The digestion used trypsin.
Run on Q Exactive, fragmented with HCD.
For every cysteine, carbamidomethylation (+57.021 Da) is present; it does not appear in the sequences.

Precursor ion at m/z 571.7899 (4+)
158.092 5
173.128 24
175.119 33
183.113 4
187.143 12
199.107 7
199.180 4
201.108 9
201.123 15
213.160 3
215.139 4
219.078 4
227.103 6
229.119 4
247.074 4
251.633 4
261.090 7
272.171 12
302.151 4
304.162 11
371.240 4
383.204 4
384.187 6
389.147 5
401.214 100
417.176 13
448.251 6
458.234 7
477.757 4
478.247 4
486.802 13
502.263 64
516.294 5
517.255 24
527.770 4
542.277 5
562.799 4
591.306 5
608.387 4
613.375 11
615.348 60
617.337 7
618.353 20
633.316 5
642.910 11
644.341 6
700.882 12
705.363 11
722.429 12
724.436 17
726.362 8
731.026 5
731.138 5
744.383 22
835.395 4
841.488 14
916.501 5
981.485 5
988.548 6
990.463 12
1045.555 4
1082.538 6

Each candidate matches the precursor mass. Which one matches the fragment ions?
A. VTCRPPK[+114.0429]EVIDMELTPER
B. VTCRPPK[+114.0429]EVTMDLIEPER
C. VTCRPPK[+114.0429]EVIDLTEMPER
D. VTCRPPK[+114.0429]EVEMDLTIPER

(A)
Totals of matched b and y ions: 15 for A, 8 for B, 10 for C and 10 for D.

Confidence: confident
Assigned peaks: y1 = 175.119, y2 = 304.162, y3 = 401.214, y3^2 = 201.108, y4 = 502.263, y4^2 = 251.633, y5 = 615.348, y6 = 744.383, y8 = 990.463, b2 = 201.123, b4 = 517.255, b8 = 1082.538, b9^2 = 591.306, b11^2 = 705.363, b13^2 = 835.395, y1-17 = 158.092, y3-18 = 383.204, y3-17 = 384.187, b2-18 = 183.113, a2 = 173.128, int LT-28 = 187.143, int TP = 199.107, int VI = 213.160, int LT = 215.139, int DM-28 = 219.078, int PE = 227.103, int EV = 229.119, int DM = 247.074, int ME = 261.090